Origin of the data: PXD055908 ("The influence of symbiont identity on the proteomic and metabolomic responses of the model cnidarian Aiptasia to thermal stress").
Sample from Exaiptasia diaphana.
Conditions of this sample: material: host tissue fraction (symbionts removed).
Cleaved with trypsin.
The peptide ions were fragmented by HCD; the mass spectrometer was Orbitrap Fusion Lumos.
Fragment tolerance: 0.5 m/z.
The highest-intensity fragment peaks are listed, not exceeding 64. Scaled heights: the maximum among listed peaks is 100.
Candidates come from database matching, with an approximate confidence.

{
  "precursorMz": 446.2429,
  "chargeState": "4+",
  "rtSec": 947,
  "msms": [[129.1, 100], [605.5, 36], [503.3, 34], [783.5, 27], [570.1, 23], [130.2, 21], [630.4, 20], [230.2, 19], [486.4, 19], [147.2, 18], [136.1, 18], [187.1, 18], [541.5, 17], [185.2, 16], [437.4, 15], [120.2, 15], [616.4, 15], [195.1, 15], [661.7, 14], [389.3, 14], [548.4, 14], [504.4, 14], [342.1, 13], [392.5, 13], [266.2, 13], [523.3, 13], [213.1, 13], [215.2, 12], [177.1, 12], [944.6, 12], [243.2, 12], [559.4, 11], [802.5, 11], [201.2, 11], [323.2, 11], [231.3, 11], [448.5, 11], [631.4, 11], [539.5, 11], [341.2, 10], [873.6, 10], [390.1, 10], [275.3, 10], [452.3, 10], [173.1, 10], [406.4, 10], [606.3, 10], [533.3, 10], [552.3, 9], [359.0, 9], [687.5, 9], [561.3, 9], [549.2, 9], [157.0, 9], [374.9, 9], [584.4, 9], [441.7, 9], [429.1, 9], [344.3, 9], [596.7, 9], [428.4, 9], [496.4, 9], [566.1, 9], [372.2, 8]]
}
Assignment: TKETIAGHAADALNNKK (99%)
Molecular formula: C75H128N24O26; Monoisotopic mass: 1780.9432 Da; Error: -0.4 ppm; Share of listed intensity explained: 43%; Cleavages seen: 13 of 16; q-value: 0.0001; From protein: Uncharacterized protein (A0A913WWE5); Protein positions: 278-294; Protein's organism: Exaiptasia diaphana; Neutral mass: 1780.942 Da; Order not shown by the fragments: T1-K2, E3-I5
Labelled peaks: 147.2 y1; 275.3 y2; 389.3 y3; 503.3 y4; 616.4 y5; 687.5 y6; 344.3 y6++; 802.5 y7; 873.6 y8; 437.4 y8++; 944.6 y9; 541.5 y10++; 570.1 y11++; 605.5 y12++; 230.2 b2; 548.4 b11++; 129.1 y1-H2O; 213.1 b2-NH3; 341.2 b3-H2O; 504.4 y4 isotope